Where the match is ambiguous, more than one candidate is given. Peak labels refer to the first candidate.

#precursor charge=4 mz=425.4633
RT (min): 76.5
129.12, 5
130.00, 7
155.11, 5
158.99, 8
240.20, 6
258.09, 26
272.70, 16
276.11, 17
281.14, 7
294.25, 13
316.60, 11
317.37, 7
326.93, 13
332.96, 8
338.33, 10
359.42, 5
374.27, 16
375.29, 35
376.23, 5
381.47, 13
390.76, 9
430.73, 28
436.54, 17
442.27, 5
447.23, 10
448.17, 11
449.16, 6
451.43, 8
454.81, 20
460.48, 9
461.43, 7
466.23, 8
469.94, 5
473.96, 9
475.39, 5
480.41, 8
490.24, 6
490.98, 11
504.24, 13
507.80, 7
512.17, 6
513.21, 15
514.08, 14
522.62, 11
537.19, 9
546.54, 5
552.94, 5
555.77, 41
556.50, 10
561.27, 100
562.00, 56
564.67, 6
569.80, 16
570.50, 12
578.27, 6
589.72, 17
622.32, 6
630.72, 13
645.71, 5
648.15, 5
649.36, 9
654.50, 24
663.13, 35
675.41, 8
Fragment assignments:
mz,ion
276.11,y2 +EK
375.29,y3 +V
561.27,y4 +W
675.41,y5 +N
338.33,y5^2
460.48,y7^2 +MI
390.76,b6^2
569.80,b9^2 +MIN
663.13,b10^2 +W
240.20,b2-NH3
258.09,y2-H2O or b4^2
158.99,imm(W)
376.23,y3 iso1
Candidate: QKEQEHMINWVEK - 99%
PTMs: none
Monoisotopic mass: 1697.8195 Da
Precursor mass error: +2.7 ppm
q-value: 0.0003
Protein: ATP synthase peripheral stalk subunit b, mitochondrial (ATP5PB, P13619)
Location: 209-221
Protein's organism: Bos taurus
Observed mass: 1697.824 Da
Stretches of unproven order: Q1-H6, M7-I8, E12-K13

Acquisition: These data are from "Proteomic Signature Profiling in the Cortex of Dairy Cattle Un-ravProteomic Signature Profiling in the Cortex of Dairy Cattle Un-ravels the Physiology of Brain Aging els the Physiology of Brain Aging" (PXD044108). The sample is from Bos taurus. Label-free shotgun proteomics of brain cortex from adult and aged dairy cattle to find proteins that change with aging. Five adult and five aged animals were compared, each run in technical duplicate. The sample: material: brain cortex; health: healthy; treatment: adult (7-12 years). The digesting enzyme was trypsin. The measurements used LTQ Orbitrap as the mass spectrometer and CID for fragmentation. Low-resolution MS/MS; allow 0.5 m/z on fragment masses.